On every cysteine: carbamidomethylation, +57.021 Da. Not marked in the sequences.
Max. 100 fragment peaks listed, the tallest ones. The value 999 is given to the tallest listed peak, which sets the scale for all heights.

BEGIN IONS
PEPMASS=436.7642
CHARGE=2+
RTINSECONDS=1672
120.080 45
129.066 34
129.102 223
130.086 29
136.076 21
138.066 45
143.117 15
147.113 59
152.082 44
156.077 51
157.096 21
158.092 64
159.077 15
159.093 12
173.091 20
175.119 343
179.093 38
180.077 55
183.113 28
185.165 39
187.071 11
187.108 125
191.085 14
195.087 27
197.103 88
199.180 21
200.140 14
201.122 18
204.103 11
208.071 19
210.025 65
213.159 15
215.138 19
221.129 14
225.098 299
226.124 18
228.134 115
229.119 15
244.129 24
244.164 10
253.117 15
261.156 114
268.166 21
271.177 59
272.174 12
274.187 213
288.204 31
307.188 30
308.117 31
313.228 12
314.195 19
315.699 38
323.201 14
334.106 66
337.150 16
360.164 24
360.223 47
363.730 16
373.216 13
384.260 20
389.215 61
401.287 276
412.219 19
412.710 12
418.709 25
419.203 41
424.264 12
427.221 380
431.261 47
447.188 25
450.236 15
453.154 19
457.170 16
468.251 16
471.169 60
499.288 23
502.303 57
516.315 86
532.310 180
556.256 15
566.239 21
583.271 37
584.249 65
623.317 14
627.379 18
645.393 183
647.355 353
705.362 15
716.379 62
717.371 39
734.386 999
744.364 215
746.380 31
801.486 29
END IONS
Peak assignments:
- y_1 +K, 147.11
- y_2 +N, 261.16
- y_3 +V, 360.22
- y_4 +A, 431.26
- y_5 +T, 532.31
- y_6 +L, 645.39
- y_6^2+, 323.20
- y_8 +GV, 801.49
- b_2 +AG, 129.07
- b_3 +V, 228.13
- y_1-18, 129.10
- y_1-17, 130.09
- y_2-17, 244.13
- y_6-18, 627.38
- y_6-18^2+, 314.20
- y_7-18^2+, 363.73
- a_3, 200.14
Best match: AGVLTAVNK
Confidence in the match: 0.90
Competing matches: none
Modified residues: none
Monoisotopic mass: 871.5127 Da
Mass error: +1.3 ppm
Cleavages seen: 8 of 8
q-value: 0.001
From protein: Zgc:153704 (A0A8P4GUE9)
Protein's organism: Dicentrarchus labrax
Measured neutral mass: 871.514 Da
Order taken from the database: none
Probable second peptide in the scan: HSMDLLR [z=2] - y_1 175.12, b_2 225.10, y_2 288.20, y_3 401.29, b_4 471.17, y_4 516.32, b_5 584.25, y_5 647.36, y_6 734.39

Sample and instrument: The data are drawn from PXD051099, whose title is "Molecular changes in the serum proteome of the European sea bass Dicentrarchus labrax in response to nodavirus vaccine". Taxonomy: Dicentrarchus labrax. Recorded for this sample: material: blood serum. The digesting enzyme was trypsin. Acquisition was done on Orbitrap Exploris 480.